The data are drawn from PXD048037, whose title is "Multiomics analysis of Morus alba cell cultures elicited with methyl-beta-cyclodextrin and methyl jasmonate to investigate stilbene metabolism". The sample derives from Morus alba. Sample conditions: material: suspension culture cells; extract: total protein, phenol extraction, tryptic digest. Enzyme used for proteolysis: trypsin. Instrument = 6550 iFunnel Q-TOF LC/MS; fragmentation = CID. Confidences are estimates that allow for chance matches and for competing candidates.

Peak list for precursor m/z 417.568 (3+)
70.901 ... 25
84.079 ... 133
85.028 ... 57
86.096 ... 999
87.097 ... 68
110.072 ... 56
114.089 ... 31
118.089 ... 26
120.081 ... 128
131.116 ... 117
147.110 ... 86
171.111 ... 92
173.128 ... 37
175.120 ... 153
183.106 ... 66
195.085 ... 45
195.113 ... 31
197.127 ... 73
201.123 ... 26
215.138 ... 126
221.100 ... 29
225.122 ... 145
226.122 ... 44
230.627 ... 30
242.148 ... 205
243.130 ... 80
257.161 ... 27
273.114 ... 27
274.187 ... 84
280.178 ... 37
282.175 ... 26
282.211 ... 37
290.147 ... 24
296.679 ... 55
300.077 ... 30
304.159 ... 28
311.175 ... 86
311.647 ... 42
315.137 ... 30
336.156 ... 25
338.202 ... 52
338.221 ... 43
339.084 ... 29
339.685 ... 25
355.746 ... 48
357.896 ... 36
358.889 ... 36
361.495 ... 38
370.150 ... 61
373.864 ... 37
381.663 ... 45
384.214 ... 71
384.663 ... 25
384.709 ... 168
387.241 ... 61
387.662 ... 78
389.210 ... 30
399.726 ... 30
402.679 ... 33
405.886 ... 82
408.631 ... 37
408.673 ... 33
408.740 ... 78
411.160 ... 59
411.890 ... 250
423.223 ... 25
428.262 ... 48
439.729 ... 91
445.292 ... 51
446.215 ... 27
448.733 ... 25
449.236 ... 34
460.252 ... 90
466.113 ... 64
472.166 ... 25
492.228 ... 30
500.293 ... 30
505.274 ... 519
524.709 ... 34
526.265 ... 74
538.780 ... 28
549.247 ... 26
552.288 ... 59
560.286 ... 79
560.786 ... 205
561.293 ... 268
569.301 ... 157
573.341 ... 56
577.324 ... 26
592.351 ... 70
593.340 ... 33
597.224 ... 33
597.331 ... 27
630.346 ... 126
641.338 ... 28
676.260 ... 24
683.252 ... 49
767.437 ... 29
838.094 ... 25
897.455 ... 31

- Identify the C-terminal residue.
  R = arginine.

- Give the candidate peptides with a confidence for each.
  LQLEHGLAVDR (99%)

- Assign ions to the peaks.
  {"imm. L/I": 86.096, "imm. L/I isotope": 87.097, "imm. H": 110.072, "GL internal": 171.111, "y1": 175.120, "y3^2": 195.113, "b2-NH3": 225.122, "y4^2": 230.627, "b2": 242.148, "y2": 290.147, "b5^2": 311.175, "b3-NH3": 338.202, "b6^2": 339.685, "y7^2": 384.214, "y3": 389.210, "precursor-NH3^3": 411.890, "b8-NH3^2": 423.223, "y8-H2O^2": 439.729, "y8^2": 448.733, "y4": 460.252, "y9^2": 505.274, "b10^2": 538.780, "y10-NH3^2": 560.786, "y10-NH3^2 isotope": 561.293, "y10^2": 569.301, "y5": 573.341, "y6": 630.346}